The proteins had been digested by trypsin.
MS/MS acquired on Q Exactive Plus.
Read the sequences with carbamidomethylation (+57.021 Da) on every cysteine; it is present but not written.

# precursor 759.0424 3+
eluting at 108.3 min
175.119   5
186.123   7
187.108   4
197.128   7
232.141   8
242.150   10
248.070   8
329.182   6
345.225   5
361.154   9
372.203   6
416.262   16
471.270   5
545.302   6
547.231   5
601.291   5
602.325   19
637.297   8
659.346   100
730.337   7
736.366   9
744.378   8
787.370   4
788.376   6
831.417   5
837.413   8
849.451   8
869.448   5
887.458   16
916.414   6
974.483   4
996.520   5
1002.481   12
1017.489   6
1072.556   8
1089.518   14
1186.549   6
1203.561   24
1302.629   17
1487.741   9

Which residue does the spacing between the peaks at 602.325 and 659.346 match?
gap=57.021; residue=glycine (G); residue mass=57.021

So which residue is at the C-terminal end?
Residue: arginine (R).

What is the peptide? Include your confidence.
{"AAVSCLWGKVNSDEVGGEALGR": "99%"}

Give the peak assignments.
659.346 y7; 1203.561 y12; 602.325 y6; 1302.629 y13; 887.458 y9; 416.262 y4; 1089.518 y11; 1002.481 y10; 242.150 b3; 361.154 internal SCL; 1487.741 y15; 1072.556 b10; 744.378 y15^2; 232.141 y2; 248.070 internal SC; 186.123 internal GK; 1017.489 y19^2; 372.203 internal WGK; 788.376 b7; 545.302 y5; 329.182 b4; 175.119 y1; 345.225 y3; 869.448 y9-18; 547.231 internal SCLW; 471.270 internal WGKV; 187.108 internal VS

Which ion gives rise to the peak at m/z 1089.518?
The peak at m/z 1089.518 is assigned to y11, which represents the last 11 residues (SDEVGGEALGR), charge 1+.

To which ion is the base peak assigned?
The peak at m/z 659.346 is y7: the last 7 residues (GGEALGR), charge 1+.

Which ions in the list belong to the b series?
b3, b4, b7 and b10.